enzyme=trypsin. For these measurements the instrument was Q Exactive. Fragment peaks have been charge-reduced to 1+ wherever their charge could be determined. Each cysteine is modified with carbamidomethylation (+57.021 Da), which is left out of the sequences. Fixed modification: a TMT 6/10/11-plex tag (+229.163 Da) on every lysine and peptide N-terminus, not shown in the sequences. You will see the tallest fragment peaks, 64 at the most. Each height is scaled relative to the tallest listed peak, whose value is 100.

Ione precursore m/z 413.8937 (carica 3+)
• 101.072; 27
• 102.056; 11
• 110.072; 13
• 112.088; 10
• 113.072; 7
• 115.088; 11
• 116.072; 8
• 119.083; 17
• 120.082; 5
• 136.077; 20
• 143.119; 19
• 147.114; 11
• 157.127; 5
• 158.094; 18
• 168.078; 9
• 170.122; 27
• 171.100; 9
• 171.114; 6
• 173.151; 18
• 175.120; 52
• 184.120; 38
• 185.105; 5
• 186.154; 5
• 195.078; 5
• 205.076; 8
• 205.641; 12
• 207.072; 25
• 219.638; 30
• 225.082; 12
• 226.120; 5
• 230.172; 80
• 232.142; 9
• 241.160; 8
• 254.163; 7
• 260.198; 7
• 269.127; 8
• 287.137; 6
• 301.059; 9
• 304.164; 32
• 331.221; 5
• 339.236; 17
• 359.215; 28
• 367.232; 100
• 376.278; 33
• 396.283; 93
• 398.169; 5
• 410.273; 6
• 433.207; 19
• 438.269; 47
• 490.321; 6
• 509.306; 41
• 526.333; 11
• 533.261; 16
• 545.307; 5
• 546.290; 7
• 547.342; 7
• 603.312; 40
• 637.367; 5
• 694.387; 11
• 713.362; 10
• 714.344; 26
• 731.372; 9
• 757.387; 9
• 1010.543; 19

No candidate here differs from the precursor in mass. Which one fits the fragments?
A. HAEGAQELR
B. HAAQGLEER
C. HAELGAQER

B, which is HAAQGLEER. Count the b and y ions that match: 6 for A, 13 for B and 6 for C.

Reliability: confident, 99%
Matched peaks: 175.120 -> y1 +R, 304.164 -> y2 +E, 433.207 -> y3 +E, 546.290 -> y4 +L, 603.312 -> y5 +G, 731.372 -> y6 +Q, 367.232 -> b1 +H, 184.120 -> b1²⁺, 438.269 -> b2 +A, 219.638 -> b2²⁺, 509.306 -> b3 +A, 637.367 -> b4 +Q, 694.387 -> b5 +G, 158.094 -> y1-NH3, 287.137 -> y2-NH3, 713.362 -> y6-H2O, 714.344 -> y6-NH3, 339.236 -> a1, 410.273 -> a2, 143.119 -> int(GL-CO), 171.114 -> int(GL), 101.072 -> Imm-Q, 102.056 -> Imm-E, 110.072 -> Imm-H, 112.088 -> Imm-R-NH3, 230.172 -> whole tag